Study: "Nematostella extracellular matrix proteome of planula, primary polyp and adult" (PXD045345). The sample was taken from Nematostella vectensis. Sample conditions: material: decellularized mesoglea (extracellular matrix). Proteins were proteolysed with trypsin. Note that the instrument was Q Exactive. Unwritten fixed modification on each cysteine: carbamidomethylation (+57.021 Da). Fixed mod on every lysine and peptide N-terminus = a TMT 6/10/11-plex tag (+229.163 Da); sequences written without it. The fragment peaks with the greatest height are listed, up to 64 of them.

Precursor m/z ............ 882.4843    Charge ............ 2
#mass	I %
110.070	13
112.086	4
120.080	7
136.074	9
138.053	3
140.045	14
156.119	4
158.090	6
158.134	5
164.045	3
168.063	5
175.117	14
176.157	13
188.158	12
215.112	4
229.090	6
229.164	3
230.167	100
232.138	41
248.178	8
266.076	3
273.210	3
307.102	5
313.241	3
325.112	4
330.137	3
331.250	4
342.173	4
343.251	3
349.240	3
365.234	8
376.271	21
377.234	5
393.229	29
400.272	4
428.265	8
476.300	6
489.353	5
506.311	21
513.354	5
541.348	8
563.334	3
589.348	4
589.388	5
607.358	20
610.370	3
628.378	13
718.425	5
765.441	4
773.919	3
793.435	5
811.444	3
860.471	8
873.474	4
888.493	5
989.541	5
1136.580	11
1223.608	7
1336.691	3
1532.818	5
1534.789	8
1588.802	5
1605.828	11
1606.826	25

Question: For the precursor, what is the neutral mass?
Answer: 1762.954 Da, obtained as 2 × (m/z − 1.00728).

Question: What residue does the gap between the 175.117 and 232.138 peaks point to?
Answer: Observed difference: 57.021. Matching residue: glycine (G). Residue mass: 57.021.

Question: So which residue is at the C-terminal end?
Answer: Arginine [R].

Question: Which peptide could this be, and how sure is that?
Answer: PTLSPYTLTTLDGR
Chance of being right: 0.99

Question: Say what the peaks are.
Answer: Imm-R-17 = 112.086, Imm-Y = 136.074, y1-17 = 158.090, y1 = 175.117, y2-17 = 215.112, intact tag = 230.167, y2 = 232.138, y3-17 = 330.137, a2 = 400.272, b2 = 428.265, a3 = 513.354, b3 = 541.348, b4-18 = 610.370, b4 = 628.378, parent-18^2 = 873.474, b6 = 888.493, b7 = 989.541, y10 = 1136.580, y11 = 1223.608, y12 = 1336.691, b12 = 1532.818

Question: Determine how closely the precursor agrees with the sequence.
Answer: Taking 882.4907 as the calculated m/z, the error equals -7.2 ppm.

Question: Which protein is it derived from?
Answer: MRH domain-containing protein (NEMVEDRAFT_v1g200061, A7RPB2), residues 984 to 997.

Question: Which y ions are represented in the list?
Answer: y1, y2, y10, y11 and y12.